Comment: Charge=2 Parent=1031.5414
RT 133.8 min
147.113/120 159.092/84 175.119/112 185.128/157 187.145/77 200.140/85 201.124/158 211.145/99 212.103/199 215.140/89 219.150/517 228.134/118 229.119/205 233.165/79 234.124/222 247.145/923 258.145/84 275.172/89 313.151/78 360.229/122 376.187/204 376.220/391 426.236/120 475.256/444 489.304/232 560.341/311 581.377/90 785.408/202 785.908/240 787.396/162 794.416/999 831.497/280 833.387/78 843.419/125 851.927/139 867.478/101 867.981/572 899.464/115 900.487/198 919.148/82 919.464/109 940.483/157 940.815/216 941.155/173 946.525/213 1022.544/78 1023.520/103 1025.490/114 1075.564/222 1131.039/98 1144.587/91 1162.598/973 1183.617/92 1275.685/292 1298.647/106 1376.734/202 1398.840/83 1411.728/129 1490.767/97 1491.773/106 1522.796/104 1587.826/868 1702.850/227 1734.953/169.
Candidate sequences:
1. VFLDPNTLSEDGTIALTQK - high
PTMs: none
Molecular formula: C91H148N22O32
Calculated mass: 2061.0630 Da
Explained intensity: 75%
Cleavages seen: 15 of 18
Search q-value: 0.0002
Order taken from the database: V1-F2, G12-I14
Fragment assignments:
y1+	147.113
y2+	275.172
y3+	376.220
y4+	489.304
y5+	560.341
y8+	831.497
y9+	946.525
y10+	1075.564
y11+	1162.598
y12+	1275.685
y13+	1376.734
y14+	1490.767
y15+	1587.826
y15++	794.416
y16+	1702.850
y16++	851.927
b2+	247.145
b3+	360.229
b4+	475.256
b7+	787.396
b8+	900.487
y2-NH3+	258.145
y11-H2O+	1144.587
y15-H2O++	785.408
y15-NH3++	785.908
y16-NH3++	843.419
y17-H2O++	899.464
a2+	219.150
precursor-H2O++	1022.544
internal IA	185.128
internal TL-CO	187.145
internal LS	201.124
internal PN	212.103
internal TL	215.140
internal LD	229.119
internal PNT	313.151
internal FLD	376.187
internal PNTL	426.236
y14+ isotope	1491.773

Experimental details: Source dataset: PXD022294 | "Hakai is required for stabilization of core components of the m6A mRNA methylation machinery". The sample material stems from Drosophila melanogaster. Conditions of this sample: strain: S2R+; material: cells; silac mix: Hakai knockdown (heavy) vs lacZ control knockdown (light), forward. The digesting enzyme was trypsin. Spectra were recorded on Q Exactive Plus using HCD fragmentation.